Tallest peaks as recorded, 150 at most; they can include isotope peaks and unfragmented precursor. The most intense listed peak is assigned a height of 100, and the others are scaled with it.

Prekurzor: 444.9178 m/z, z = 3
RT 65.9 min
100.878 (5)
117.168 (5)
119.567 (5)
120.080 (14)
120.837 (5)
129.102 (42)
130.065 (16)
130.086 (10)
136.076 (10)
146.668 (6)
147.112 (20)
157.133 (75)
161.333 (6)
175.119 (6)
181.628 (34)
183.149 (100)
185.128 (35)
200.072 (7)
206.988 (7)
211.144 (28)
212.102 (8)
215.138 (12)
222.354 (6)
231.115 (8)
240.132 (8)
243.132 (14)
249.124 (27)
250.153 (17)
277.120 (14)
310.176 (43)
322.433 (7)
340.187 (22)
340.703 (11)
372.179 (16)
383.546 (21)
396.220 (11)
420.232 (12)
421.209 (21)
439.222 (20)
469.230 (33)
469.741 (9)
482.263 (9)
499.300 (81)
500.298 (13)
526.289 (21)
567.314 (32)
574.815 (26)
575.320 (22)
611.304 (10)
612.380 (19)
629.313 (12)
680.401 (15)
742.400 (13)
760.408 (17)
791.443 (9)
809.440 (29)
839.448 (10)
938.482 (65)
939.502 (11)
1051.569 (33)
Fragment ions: [(129.102, "y1-H2O"), (130.086, "y1-NH3"), (136.076, "Imm-Y"), (147.112, "y1"), (157.133, "a2"), (183.149, "internal-PL-CO"), (185.128, "b2"), (211.144, "internal-PL"), (215.138, "internal-LE-CO"), (243.132, "internal-LE"), (310.176, "y2"), (340.187, "internal-PLE"), (340.703, "y5++"), (372.179, "internal-LEE"), (383.546, "y9+++"), (396.220, "y6-H2O++"), (421.209, "y3-H2O"), (439.222, "y3"), (469.230, "internal-PLEE"), (469.741, "y7++"), (526.289, "y8++"), (567.314, "y4"), (574.815, "y9++"), (575.320, "y9++ isotope"), (680.401, "y5"), (809.440, "y6"), (938.482, "y7"), (1051.569, "y8")]
Leading candidate: LAPLEEIKEYK
Chance of being right: 99%
Modified residues: none
Formula: C62H101N13O19
Mass error: -1.6 ppm
Cleavages seen: 9 of 10
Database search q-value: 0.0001
Specificity: one end was not made by the enzyme
Order taken from the database: L1-A2

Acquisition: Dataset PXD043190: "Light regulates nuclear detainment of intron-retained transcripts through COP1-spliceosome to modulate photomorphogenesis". This one is from Arabidopsis thaliana. Recorded for this sample: genotype: DCS1 overexpression (YFP tag); treatment: immunoprecipitation bait DCS1 (YFP tag). Digestion protease: trypsin. Measured on Orbitrap Fusion (HCD).